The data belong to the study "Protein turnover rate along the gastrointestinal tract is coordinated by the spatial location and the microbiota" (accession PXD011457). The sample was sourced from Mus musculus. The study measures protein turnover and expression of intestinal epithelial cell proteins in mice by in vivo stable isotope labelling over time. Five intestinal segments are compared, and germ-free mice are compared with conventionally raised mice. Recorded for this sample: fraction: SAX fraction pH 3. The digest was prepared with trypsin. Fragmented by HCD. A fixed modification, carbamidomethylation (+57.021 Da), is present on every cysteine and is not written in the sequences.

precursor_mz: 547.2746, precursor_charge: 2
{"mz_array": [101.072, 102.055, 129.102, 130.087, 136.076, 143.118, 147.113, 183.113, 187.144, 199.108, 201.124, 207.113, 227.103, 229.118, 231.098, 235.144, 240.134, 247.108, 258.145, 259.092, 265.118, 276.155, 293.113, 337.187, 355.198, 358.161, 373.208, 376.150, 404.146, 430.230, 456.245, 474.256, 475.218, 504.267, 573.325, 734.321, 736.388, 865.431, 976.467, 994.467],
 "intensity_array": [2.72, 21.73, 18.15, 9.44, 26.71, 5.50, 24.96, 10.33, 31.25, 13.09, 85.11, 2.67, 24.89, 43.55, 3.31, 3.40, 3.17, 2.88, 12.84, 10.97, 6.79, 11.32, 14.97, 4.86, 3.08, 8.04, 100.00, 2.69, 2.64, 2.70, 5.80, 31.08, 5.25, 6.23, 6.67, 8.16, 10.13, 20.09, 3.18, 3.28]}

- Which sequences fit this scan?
  VEEYVTPEK
Posterior probability: 0.99

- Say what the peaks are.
  y3 = 373.208 | a2 = 201.124 | b2 = 229.118 | y4 = 474.256 | immonium Y = 136.076 | y1 = 147.113 | int PE = 227.103 | immonium E = 102.055 | y7 = 865.431 | y1-H2O = 129.102 | int EY = 293.113 | int TP = 199.108 | y2-H2O = 258.145 | y2 = 276.155 | int EE = 259.092 | y6 = 736.388 | y1-NH3 = 130.087 | b3 = 358.161 | int EY-CO = 265.118 | y5 = 573.325 | y4-H2O = 456.245 | int EE-CO = 231.098 | y8 = 994.467 | y8-H2O = 976.467 | y3-H2O = 355.198

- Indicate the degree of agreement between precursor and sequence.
  We calculate m/z 547.2742, so the error is +0.7 ppm.

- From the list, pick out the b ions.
  b2 and b3.

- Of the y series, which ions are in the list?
  y1, y2, y3, y4, y5, y6, y7 and y8.